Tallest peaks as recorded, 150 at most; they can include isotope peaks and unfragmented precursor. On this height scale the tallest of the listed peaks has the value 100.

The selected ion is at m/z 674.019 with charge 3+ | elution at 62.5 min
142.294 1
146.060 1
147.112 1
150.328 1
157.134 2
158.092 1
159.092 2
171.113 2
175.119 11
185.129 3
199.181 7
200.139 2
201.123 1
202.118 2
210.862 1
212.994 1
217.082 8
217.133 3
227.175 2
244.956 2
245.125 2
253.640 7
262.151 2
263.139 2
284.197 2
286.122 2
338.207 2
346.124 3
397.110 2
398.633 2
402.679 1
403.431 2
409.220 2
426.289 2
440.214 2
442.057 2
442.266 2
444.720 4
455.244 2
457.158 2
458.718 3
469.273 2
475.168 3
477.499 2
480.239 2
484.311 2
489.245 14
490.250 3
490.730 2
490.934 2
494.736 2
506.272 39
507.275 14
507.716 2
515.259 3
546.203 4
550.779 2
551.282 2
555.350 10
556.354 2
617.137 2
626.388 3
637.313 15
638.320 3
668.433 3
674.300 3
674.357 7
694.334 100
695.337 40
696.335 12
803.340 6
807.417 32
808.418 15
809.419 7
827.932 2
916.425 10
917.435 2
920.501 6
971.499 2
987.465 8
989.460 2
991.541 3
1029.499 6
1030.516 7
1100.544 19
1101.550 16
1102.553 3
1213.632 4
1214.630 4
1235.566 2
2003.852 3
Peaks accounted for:
157.134: int. LA-CO
158.092: y1-NH3
171.113: int. LG
175.119: y1
185.129: int. LA
199.181: int. LL-CO
200.139: int. AK
217.082: b2
227.175: int. LL
245.125: y2-NH3
253.640: y4 2+
262.151: y2
284.197: int. LLG
286.122: int. GMP
346.124: b3
409.220: y3
442.266: int. AKEL
457.158: b4-H2O
458.718: b8 2+
475.168: b4
484.311: int. KELL
489.245: y4-NH3
490.250: y4-NH3 isotope
506.272: y4
507.275: y4 isotope
515.259: b9 2+
546.203: b5
550.779: b10 2+
551.282: b10 2+ isotope
637.313: y5
638.320: y5 isotope
694.334: y6
695.337: y6 isotope
696.335: y6 2nd isotope
803.340: b7
807.417: y7
808.418: y7 isotope
809.419: y7 2nd isotope
916.425: b8
917.435: b8 isotope
920.501: y8
991.541: y9
1100.544: b10
1101.550: b10 isotope
1102.553: b10 2nd isotope
1213.632: b11
1214.630: b11 isotope
Best match: TDEEAKELLALLGMPFSR
ID confidence: 0.99
Competing matches: none
Modified residues: none
Chemical formula: C89H146N22O29S
Calculated mass: 2019.0347 Da
Intensity explained: 80%
Cleavages seen: 15 of 17
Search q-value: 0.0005
Protein: Large ribosomal subunit protein uL5 (rplE, L7VVJ5)
Taxon: Thermoclostridium stercorarium

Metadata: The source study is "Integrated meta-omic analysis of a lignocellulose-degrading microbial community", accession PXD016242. Recorded for this sample: organism: SEM1b microbial consortium (Ruminiclostridium thermocellum, Coprothermobacter proteolyticus, Methanothermobacter thermautotrophicus and others); material: cells from culture; medium: spruce cellulose medium; time: 13 h. Proteolysis was carried out with trypsin. Recorded with HCD fragmentation (instrument: Q Exactive).